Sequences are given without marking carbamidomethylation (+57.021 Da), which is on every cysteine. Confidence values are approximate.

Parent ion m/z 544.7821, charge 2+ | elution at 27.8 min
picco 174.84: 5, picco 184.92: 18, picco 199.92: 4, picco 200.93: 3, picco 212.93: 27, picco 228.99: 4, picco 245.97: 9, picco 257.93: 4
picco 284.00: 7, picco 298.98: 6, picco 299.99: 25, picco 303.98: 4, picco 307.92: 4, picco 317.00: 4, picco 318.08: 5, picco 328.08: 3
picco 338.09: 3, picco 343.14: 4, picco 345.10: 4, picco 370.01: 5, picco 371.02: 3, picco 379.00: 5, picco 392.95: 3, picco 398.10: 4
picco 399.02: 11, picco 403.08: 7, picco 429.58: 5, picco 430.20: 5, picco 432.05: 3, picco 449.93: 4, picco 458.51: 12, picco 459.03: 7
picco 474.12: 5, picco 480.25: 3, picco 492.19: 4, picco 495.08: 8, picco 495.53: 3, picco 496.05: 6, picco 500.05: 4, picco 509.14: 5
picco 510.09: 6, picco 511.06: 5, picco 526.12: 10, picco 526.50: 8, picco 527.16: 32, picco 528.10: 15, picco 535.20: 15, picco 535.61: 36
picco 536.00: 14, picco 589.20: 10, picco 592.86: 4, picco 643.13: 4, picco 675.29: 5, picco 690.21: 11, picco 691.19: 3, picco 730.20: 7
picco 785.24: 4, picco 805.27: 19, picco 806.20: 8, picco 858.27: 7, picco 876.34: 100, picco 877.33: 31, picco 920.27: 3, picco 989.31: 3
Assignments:
303.98: y2
474.12: y4
589.20: y5
690.21: y6
805.27: y7
403.08: y7^2
876.34: y8
989.31: y9
495.08: y9^2
212.93: b2
284.00: b3
399.02: b4
785.24: b8
858.27: y8-H2O
184.92: a2
535.61: precursor-H2O^2
691.19: y6 isotope
806.20: y7 isotope
877.33: y8 isotope
Possible identities:
  VLADTDGIER (confidence 99%)
Modifications: none
Precursor mass error: -1.2 ppm
Share of listed intensity explained: 52%
Backbone bonds with an ion: 7 of 9
Measured neutral mass: 1087.550 Da
Order not shown by the fragments: G7-I8, E9-R10

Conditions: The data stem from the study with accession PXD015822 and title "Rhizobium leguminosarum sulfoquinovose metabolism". The specimen is from Rhizobium cf. leguminosarum. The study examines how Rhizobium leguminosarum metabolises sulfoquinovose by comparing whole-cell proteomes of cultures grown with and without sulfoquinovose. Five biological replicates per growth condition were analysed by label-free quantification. Conditions of this sample: material: whole cell lysate; treatment: sulfoquinovose. The protease here was trypsin. Instrument = LTQ Orbitrap Elite; fragmentation = CID. Fragment masses are of low resolution, good to about 0.5 m/z.